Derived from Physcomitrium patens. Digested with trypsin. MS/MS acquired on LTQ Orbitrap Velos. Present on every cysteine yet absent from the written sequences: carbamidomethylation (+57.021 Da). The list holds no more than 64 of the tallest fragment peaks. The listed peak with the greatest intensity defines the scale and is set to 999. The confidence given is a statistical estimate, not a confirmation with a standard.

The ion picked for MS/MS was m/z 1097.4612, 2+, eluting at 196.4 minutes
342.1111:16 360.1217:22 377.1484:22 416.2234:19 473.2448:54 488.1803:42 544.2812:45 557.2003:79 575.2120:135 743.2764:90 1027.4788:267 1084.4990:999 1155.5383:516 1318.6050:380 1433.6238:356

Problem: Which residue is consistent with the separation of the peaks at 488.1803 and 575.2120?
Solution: It works out to 87.0317, which fits serine (S) (residue mass 87.0320).

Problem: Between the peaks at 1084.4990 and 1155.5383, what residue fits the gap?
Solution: A gap of 71.0393 fits alanine (A), residue mass 71.0371.

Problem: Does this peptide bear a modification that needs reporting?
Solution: Yes, it is modified: cyclisation to pyroglutamate on the N-terminus and oxidation on M3.

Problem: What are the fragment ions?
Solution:
mz,ion
416.2234,y4
473.2448,y5
544.2812,y6
1027.4788,y10
1084.4990,y11
1155.5383,y12
1318.6050,y13
1433.6238,y14
360.1217,b3
488.1803,b4
575.2120,b5
342.1111,b3-H2O
557.2003,b5-H2O
743.2764,b6-H2O
377.1484,internal-TM(+15.99)Q

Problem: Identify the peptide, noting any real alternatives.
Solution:
- (-17.03)-QTM(+15.99)QSWDYAGPQEEAGPSGR [0.99]

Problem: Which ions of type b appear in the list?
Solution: b3, b4 and b5.

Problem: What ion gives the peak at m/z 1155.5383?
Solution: The ion y12 accounts for m/z 1155.5383: the last 12 residues (AGPQEEAGPSGR), charge 1+.

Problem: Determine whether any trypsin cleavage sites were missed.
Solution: It has none.